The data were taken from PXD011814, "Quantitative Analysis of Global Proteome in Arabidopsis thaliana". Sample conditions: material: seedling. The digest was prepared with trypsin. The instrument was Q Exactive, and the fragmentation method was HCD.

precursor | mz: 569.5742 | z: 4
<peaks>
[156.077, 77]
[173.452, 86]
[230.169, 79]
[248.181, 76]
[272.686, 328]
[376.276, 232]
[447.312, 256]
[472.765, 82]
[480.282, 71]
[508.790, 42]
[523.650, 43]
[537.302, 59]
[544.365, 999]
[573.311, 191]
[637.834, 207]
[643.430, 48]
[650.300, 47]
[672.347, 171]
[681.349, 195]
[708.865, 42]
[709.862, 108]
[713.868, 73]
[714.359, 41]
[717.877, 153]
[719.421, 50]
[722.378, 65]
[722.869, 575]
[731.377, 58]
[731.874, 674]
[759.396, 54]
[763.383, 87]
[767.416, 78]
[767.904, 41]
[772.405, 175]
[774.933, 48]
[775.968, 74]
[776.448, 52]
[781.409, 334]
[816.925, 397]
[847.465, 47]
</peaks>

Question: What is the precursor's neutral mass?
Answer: Taking the proton mass 1.00728 off the m/z and then multiplying by 4 gives 2274.268 Da.

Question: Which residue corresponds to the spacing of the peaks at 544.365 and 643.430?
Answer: Gap 99.065: valine (V), residue mass 99.068.

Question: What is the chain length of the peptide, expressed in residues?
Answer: The peptide is 15 residues long.

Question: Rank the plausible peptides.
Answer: [TMT6plex]-NK[TMT6plex]EEGEESTVAVPAK[TMT6plex] 0.99

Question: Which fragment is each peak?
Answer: 544.365 [y(3)], 731.874 [b(9)++], 722.869 [b(9)-H2O++], 816.925 [b(11)++], 781.409 [b(10)++], 272.686 [y(3)++], 447.312 [y(2)], 376.276 [y(1)], 637.834 [b(7)++], 681.349 [b(8)++], 573.311 [b(6)++], 772.405 [b(10)-H2O++], 672.347 [b(8)-H2O++], 230.169 [intact tag], 480.282 [b(4)++], 643.430 [y(4)], 508.790 [b(5)++]

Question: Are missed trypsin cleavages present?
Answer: 1 found, after K2.

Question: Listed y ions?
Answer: y1, y2, y3 and y4.